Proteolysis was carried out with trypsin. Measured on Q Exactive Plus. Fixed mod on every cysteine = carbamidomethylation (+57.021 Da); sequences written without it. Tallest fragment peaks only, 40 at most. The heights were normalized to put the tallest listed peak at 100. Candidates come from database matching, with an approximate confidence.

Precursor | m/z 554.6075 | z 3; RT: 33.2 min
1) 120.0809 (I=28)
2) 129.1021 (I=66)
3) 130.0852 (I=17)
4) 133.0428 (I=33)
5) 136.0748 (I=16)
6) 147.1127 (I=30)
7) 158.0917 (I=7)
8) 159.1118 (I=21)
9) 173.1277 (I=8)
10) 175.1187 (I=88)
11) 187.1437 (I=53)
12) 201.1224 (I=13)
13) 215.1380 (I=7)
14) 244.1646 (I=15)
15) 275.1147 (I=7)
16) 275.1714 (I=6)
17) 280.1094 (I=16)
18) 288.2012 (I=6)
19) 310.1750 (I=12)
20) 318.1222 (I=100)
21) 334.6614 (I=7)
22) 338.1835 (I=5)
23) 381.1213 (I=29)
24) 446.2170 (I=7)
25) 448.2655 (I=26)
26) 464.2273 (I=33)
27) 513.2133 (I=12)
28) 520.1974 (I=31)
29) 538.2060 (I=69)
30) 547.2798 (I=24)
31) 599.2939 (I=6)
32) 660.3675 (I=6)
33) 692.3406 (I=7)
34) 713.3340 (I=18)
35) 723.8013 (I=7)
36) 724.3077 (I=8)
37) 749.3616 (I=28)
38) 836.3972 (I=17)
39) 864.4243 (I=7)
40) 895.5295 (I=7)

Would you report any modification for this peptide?
The answer is no.

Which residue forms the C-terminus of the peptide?
K (lysine).

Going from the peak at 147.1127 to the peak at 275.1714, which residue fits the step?
Observed difference: 128.0587. Matching residue: glutamine (Q). Residue mass: 128.0586.

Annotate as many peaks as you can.
129.1021 = y(1)-H2O, 133.0428 = imm C(cam), 147.1127 = y(1), 120.0809 = imm F, 749.3616 = y(7), 713.3340 = b(6), 836.3972 = y(8), 130.0852 = y(1)-NH3, 201.1224 = b(2), 173.1277 = a(2), 692.3406 = y(6), 275.1714 = y(2), 599.2939 = b(5), 338.1835 = b(3)

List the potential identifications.
#1 SIHNFNLSGGCSLQK	near certain, 99%

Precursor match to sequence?
m/z calculated: 554.6070. Resulting error: +0.9 ppm.

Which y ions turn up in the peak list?
y1, y2, y6, y7 and y8.

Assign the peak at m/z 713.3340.
m/z 713.3340 represents b(6), namely the first 6 residues (SIHNFN), charge 1+.